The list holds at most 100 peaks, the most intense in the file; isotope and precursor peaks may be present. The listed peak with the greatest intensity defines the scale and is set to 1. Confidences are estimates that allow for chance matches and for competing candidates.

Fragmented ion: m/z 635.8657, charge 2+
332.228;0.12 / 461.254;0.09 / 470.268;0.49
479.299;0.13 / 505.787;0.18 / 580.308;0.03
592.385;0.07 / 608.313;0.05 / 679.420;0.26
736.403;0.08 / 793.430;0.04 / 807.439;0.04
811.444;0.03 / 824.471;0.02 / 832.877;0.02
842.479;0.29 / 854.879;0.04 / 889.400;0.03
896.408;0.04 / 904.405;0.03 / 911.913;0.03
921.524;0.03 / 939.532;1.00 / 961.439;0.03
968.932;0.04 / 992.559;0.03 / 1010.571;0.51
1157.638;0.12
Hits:
  LFAPYSIFKGK | confident
Modified residues: none; Molecular formula: C64H95N13O14; Monoisotopic mass: 1269.7121 Da; Precursor mass error: +3.7 ppm; Explained intensity: 88%; Bonds covered: 8 of 10; Order taken from the database: K9-K11
Annotation: 939.532 y8; 1010.571 y9; 470.268 y8(2+); 842.479 y7; 679.420 y6; 505.787 y9(2+); 479.299 y4; 1157.638 y10; 332.228 y3; 736.403 internal PYSIFK; 592.385 y5; 608.313 internal PYSIF; 992.559 y9-H2O; 921.524 y8-H2O; 824.471 y7-H2O

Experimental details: organism=Arabidopsis thaliana. Sample details: material: rosette leaf, StrepTactin affinity eluate. Cleavage enzyme: trypsin. Spectra from Q Exactive.